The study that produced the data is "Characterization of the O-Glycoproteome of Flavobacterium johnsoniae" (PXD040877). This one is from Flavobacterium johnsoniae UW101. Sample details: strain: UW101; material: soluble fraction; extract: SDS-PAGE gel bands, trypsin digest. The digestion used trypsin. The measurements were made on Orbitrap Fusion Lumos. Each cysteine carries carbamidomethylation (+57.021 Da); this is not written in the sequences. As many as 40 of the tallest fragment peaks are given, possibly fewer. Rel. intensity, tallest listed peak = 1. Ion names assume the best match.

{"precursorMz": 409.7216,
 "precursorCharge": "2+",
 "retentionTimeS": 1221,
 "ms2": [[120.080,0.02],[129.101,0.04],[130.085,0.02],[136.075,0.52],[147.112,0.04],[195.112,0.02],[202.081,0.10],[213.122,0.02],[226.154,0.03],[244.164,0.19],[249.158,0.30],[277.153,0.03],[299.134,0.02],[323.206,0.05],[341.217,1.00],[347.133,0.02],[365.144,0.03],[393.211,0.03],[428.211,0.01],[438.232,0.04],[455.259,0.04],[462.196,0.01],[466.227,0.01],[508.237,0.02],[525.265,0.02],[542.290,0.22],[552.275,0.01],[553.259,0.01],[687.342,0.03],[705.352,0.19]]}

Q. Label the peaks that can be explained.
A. [(147.11, "y1"), (244.16, "y2"), (341.22, "y3"), (455.26, "y4"), (542.29, "y5"), (705.35, "y6"), (277.15, "b2"), (129.10, "y1-18"), (130.09, "y1-17"), (226.15, "y2-18"), (323.21, "y3-18"), (438.23, "y4-17"), (525.27, "y5-17"), (687.34, "y6-18"), (249.16, "a2"), (195.11, "int(PP)"), (202.08, "int(SN)"), (299.13, "int(SNP)"), (347.13, "int(YSN-18)"), (365.14, "int(YSN)"), (462.20, "int(YSNP)"), (136.08, "Imm-Y")]

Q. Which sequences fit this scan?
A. LYSNPPK
Confidence: secure, 99%

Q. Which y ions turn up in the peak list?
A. y1, y2, y3, y4, y5 and y6.

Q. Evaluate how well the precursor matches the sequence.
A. With a calculated m/z of 409.7240, the error comes to -5.8 ppm.

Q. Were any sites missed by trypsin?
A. No missed sites.

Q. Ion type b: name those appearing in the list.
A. b2.